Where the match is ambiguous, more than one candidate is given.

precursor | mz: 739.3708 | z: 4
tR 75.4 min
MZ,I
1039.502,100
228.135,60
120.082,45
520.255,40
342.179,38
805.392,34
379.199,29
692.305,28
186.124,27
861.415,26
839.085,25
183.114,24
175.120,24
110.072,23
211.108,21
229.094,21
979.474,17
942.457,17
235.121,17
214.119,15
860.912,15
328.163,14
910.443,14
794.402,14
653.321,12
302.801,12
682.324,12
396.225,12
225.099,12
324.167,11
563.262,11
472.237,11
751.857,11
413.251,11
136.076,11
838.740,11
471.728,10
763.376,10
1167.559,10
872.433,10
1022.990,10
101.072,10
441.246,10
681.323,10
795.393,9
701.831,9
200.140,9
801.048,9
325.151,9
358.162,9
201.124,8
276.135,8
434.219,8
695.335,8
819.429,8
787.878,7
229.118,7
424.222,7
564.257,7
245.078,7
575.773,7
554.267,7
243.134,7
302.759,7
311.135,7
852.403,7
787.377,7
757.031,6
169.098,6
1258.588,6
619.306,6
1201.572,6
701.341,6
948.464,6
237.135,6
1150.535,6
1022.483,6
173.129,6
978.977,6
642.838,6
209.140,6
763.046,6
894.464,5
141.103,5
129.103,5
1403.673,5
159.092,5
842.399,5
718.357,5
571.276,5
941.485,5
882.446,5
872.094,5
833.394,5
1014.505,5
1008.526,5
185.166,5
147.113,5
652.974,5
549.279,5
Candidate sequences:
  LNNVLDELSHVFATSFQPHIEEC(cam)VR - 0.99
PTMs: carbamidomethylation on C23
Calculated monoisotopic mass: 2953.4392 Da
Precursor error: +5.0 ppm
Cleavages seen: 19 of 24
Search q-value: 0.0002
Neutral mass: 2953.454 Da
Residues the ladder does not order: L1-N2, D6-L8, S15-F16, C23-V24
Fragment assignments: 101.072 is immonium Q; 110.072 is immonium H; 120.082 is immonium F; 173.129 is int(LS-28); 175.120 is y_1; 183.114 is int(LS-18); 186.124 is int(NV-28); 200.140 is a_2; 201.124 is int(LS); 209.140 is int(HV-28); 211.108 is b_2-17; 214.119 is int(NV); 225.099 is int(SH); 228.135 is b_2; 229.094 is int(NN); 229.118 is int(LD); 235.121 is int(PH); 237.135 is int(HV); 243.134 is int(EL); 245.078 is int(DE); 276.135 is int(FQ); 324.167 is b_3-18; 325.151 is b_3-17; 328.163 is int(NNV); 342.179 is b_3; 358.162 is int(LDE); 413.251 is a_4; 424.222 is b_4-17; 434.219 is y_3; 441.246 is b_4; 471.728 is y_7^2+; 520.255 is y_8^2+; 563.262 is y_4; 575.773 is y_9-17^2+; 692.305 is y_5; 701.341 is y_11^2+; 751.857 is y_12^2+; 787.377 is y_13^2+; 787.878 is y_13^2+ isotope; 801.048 is y_20^3+; 805.392 is y_6; 838.740 is y_21^3+; 852.403 is y_14-17^2+; 860.912 is y_14^2+; 861.415 is y_14^2+ isotope; 910.443 is y_15^2+; 942.457 is y_7; 978.977 is y_16^2+; 1022.483 is y_17^2+; 1022.990 is y_17^2+ isotope; 1039.502 is y_8; 1150.535 is y_9-17; 1167.559 is y_9

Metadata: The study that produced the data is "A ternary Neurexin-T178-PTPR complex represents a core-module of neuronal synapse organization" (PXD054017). Species listed for the study: Mus musculus and Rattus norvegicus. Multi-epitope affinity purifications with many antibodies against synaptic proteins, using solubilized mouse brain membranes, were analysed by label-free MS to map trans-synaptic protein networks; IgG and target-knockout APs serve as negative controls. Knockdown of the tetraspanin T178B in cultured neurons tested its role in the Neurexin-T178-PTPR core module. The digestion used trypsin. Fragmentation method: HCD.